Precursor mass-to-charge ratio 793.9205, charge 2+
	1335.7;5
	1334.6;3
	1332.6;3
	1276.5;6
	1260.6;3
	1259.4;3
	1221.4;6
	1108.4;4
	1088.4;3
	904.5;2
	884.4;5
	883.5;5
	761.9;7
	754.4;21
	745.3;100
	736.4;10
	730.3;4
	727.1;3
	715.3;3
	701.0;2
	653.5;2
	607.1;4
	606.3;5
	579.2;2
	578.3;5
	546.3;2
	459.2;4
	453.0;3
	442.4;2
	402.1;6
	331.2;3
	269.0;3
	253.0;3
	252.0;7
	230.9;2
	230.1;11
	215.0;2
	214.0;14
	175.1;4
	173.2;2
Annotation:
y3: 546.3
y6: 884.4
b1: 331.2
b2: 402.1
b3: 459.2
b4: 606.3
y7-H3PO4: 883.5
a4: 578.3
precursor-H3PO4(2+): 745.3
Call: [+229.1629]-TAGFPNGS[+79.9663]LGK[+229.1629] [99%]
Modified residues: a TMT 6/10/11-plex tag on the N-terminus, phosphorylation on S8 and a TMT 6/10/11-plex tag on K11
Molecular formula: C62[13C]8H114N15[15N]2O22P
Mass error: -0.4 ppm
Taxon: Homo sapiens
Order taken from the database: N6-S8, L9-K11

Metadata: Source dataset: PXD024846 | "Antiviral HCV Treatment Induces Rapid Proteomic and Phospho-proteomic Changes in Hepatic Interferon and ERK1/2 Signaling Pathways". The sample is from Homo sapiens. The sample: material: liver biopsy; clinical group: chronic hepatitis C virus infection; treatment: before and after direct-acting antiviral therapy mixed in TMT plex. Acquisition was done on Orbitrap Fusion. The fragment scans are low resolution (about ±0.5 m/z).